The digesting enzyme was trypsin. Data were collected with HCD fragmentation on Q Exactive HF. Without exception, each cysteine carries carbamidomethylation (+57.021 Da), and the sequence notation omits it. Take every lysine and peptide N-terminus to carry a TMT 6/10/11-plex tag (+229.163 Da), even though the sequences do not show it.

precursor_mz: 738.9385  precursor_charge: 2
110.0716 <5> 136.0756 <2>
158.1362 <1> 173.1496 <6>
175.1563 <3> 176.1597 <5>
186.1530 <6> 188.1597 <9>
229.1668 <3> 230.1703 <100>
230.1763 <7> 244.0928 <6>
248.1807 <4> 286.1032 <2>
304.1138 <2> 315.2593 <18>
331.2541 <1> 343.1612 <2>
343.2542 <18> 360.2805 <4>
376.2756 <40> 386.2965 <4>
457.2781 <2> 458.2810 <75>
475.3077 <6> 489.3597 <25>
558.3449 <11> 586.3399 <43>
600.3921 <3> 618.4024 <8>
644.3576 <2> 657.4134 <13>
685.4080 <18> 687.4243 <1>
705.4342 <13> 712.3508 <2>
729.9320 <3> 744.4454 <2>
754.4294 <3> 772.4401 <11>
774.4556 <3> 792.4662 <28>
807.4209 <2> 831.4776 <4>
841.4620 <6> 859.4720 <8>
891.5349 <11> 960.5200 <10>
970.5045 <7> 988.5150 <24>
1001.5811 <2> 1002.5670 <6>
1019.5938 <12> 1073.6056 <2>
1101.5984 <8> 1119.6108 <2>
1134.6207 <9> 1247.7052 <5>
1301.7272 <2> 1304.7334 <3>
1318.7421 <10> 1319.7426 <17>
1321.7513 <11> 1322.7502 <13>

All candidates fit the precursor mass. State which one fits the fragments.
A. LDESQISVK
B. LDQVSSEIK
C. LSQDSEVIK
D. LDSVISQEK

The answer is B. b and y ions that find a matching peak: 6 for A, 16 for B, 7 for C and 6 for D.

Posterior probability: 99%
Annotated peaks:
y1	376.2756
y2	489.3597
y3	618.4024
y4	705.4342
y5	792.4662
y6	891.5349
y7	1019.5938
y8	1134.6207
b1	343.2542
b2	458.2810
b3	586.3399
b4	685.4080
b5	772.4401
b6	859.4720
b7	988.5150
b8	1101.5984
y3-18	600.3921
y4-18	687.4243
y5-18	774.4556
y7-18	1001.5811
y7-17	1002.5670
b5-18	754.4294
b6-18	841.4620
b7-18	970.5045
a1	315.2593
a3	558.3449
a4	657.4134
a5	744.4454
a6	831.4776
a7	960.5200
a8	1073.6056
prec-18^2+	729.9320
DQ internal	244.0928
SSE-18 internal	286.1032
SSE internal	304.1138
DQV internal	343.1612
whole tag	230.1703